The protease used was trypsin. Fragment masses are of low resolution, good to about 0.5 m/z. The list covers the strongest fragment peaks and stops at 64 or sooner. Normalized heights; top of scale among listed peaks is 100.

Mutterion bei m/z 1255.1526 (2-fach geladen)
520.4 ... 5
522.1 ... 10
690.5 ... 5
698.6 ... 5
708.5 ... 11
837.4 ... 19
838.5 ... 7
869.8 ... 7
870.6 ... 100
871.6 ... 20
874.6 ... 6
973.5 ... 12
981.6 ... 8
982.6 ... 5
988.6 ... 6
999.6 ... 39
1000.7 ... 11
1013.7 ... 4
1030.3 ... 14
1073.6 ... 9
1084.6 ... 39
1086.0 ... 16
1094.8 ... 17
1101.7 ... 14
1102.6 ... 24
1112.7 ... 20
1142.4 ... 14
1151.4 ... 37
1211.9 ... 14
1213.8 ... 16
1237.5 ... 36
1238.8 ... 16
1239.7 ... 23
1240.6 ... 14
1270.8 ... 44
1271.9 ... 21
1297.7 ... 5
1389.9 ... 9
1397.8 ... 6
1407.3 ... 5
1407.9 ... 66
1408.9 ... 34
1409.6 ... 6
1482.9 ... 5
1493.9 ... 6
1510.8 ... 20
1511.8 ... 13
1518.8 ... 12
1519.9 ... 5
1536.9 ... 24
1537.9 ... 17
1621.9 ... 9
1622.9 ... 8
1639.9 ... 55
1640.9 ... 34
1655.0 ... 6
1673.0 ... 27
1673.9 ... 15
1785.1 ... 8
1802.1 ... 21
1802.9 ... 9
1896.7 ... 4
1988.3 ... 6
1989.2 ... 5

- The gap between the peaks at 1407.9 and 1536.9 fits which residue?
  It works out to 129.0, which fits glutamate (E) (residue mass 129.0).

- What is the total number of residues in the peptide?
  Its length is 22 residues.

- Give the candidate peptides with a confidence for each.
  AHIEAWEK[Label:13C(6)15N(2)]EHGTIEPGTFVALR[Label:13C(6)15N(4)]
Chance of being right: 99%

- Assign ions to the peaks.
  [(870.6, "y8+"), (999.6, "y9+"), (1112.7, "y10+"), (1213.8, "y11+"), (1270.8, "y12+"), (1407.9, "y13+"), (1536.9, "y14+"), (1673.0, "y15+"), (1802.1, "y16+"), (1988.3, "y17+"), (1030.3, "y18++"), (1094.8, "y19++"), (1151.4, "y20++"), (708.5, "b6+"), (837.4, "b7+"), (973.5, "b8+"), (1102.6, "b9+"), (1239.7, "b10+"), (1397.8, "b12+"), (1510.8, "b13+"), (1639.9, "b14+"), (698.6, "y6-H2O+"), (981.6, "y9-H2O+"), (1389.9, "y13-H2O+"), (1518.8, "y14-H2O+"), (1655.0, "y15-H2O+"), (1785.1, "y16-NH3+"), (1142.4, "y20-H2O++"), (690.5, "b6-H2O+"), (1084.6, "b9-H2O+"), (1493.9, "b13-NH3+"), (1621.9, "b14-H2O+"), (1482.9, "a13+"), (838.5, "b7+ iso1"), (871.6, "y8+ iso1"), (1000.7, "y9+ iso1"), (1240.6, "b10+ iso1"), (1271.9, "y12+ iso1"), (1408.9, "y13+ iso1"), (1511.8, "b13+ iso1"), (1537.9, "y14+ iso1"), (1622.9, "b14-H2O+ iso1"), (1640.9, "b14+ iso1"), (1673.9, "y15+ iso1"), (1802.9, "y16+ iso1"), (1989.2, "y17+ iso1")]

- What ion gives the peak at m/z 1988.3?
  Peak m/z 1988.3 -> y17+: the last 17 residues (WEKEHGTIEPGTFVALR), charge 1+.

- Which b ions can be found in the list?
  b6, b7, b8, b9, b10, b12, b13 and b14.

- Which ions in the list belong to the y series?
  y8, y9, y10, y11, y12, y13, y14, y15, y16, y17, y18, y19 and y20.

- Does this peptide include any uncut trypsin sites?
  None present.